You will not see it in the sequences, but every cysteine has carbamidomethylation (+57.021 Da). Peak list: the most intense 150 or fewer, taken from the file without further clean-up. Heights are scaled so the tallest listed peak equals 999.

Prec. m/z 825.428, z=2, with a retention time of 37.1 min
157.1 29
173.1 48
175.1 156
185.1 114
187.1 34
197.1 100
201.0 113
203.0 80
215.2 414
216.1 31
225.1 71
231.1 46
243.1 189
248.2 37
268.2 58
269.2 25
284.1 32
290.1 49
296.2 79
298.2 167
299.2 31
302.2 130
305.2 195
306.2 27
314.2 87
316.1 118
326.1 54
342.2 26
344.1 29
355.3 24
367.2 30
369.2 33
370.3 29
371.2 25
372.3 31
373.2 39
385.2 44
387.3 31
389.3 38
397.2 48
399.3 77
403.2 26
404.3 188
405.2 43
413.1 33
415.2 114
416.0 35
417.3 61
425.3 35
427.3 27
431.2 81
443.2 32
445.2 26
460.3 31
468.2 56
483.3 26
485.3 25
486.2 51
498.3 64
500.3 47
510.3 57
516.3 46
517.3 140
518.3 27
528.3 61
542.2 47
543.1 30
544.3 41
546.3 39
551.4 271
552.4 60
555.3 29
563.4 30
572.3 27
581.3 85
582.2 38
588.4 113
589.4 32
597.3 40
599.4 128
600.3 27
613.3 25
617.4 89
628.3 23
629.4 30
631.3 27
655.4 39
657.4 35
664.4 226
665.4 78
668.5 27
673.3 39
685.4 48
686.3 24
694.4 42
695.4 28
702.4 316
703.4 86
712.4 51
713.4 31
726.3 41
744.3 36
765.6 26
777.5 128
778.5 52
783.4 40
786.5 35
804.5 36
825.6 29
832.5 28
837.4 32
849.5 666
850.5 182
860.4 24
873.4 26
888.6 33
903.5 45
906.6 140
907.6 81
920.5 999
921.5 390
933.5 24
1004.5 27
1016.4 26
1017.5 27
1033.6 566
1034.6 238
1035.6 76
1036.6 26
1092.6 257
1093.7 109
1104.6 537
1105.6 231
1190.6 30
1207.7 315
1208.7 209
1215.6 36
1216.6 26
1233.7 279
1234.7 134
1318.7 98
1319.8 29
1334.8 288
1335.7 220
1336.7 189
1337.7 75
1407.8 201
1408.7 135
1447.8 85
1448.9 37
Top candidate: TTLTEALAFNAGAVDR 99%
Mods: none; Molecular formula: C71H116N20O25; Monoisotopic mass: 1648.8420 Da; Backbone bonds with an ion: 12 of 15; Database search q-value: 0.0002; Residues the ladder does not order: A13-V14, D15-R16
Interpreted peaks: 175.1 -> y(1) or a(2) | 185.1 -> b(2)-18 | 203.0 -> b(2) | 290.1 -> y(2) | 298.2 -> b(3)-18 | 316.1 -> b(3) | 372.3 -> y(3)-17 | 399.3 -> b(4)-18 | 417.3 -> b(4) | 443.2 -> y(4)-17 | 460.3 -> y(4) | 500.3 -> y(5)-17 | 517.3 -> y(5) | 528.3 -> b(5)-18 | 546.3 -> b(5) | 588.4 -> y(6) | 599.4 -> b(6)-18 | 617.4 -> b(6) | 702.4 -> y(7) | 703.4 -> y(7) iso1 | 712.4 -> b(7)-18 | 783.4 -> b(8)-18 | 832.5 -> y(8)-17 | 849.5 -> y(8) | 850.5 -> y(8) iso1 | 903.5 -> y(9)-17 | 920.5 -> y(9) | 921.5 -> y(9) iso1 | 1033.6 -> y(10) | 1034.6 -> y(10) iso1 | 1104.6 -> y(11) | 1105.6 -> y(11) iso1 | 1190.6 -> b(12) | 1233.7 -> y(12) | 1234.7 -> y(12) iso1 | 1334.8 -> y(13) | 1335.7 -> y(13) iso1 | 1447.8 -> y(14) | 1448.9 -> y(14) iso1

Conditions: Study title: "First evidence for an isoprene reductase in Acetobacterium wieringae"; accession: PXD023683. Conditions of this sample: organism: enrichment culture (Acetobacterium wieringae and Comamonas sp.); material: cells; medium: H2/bicarbonate minimal medium; treatment: isoprene; time: 10 days. The protease used was trypsin. Mass spectrometer: Orbitrap Fusion Lumos. Fragmentation method: HCD. MS2 resolution: low (0.5 m/z tolerance).